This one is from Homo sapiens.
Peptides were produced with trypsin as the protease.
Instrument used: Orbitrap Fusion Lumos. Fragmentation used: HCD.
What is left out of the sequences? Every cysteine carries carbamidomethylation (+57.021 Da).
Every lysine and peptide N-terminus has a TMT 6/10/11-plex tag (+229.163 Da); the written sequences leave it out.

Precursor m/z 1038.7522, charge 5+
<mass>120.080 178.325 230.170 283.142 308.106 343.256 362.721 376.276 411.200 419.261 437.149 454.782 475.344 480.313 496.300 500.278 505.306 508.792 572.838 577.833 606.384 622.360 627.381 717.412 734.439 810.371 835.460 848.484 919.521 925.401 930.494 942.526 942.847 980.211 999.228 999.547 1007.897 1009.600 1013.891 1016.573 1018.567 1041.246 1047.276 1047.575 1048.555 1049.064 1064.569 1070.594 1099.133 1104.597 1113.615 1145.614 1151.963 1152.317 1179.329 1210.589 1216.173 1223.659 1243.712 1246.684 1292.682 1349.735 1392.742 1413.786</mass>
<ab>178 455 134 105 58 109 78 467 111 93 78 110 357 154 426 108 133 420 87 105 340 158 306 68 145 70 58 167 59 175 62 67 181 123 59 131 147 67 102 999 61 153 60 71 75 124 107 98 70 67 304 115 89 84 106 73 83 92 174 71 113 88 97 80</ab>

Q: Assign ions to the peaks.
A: 120.080 -> immonium F | 230.170 -> intact tag | 283.142 -> int PAN | 308.106 -> int CF | 343.256 -> b1 | 362.721 -> b4++ | 376.276 -> y1 | 411.200 -> int PANQ | 419.261 -> b5++ | 437.149 -> int CFE | 454.782 -> b6++ | 475.344 -> y2 | 480.313 -> b2 | 496.300 -> b7-H2O++ | 500.278 -> y7-NH3++ | 505.306 -> b7++ | 508.792 -> y7++ | 577.833 -> b8-H2O++ | 606.384 -> y3 | 622.360 -> b9++ | 627.381 -> b3 | 717.412 -> y4-NH3 | 734.439 -> y4 | 848.484 -> y5 | 919.521 -> y6 | 942.526 -> b21+++ | 980.211 -> b22+++ | 999.547 -> y7-NH3 | 1009.600 -> b7 | 1013.891 -> b23+++ | 1016.573 -> y7 | 1070.594 -> b25+++ | 1099.133 -> b16++ | 1113.615 -> b26+++ | 1145.614 -> y8 | 1216.173 -> b18++ | 1243.712 -> b9 | 1246.684 -> b30+++ | 1292.682 -> y9

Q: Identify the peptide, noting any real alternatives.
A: IHFPLATYAPVISAEKAYHEQLTVAEITNACFEPANQMVK
Confidence in the match: 0.99
Alternatives: none in contention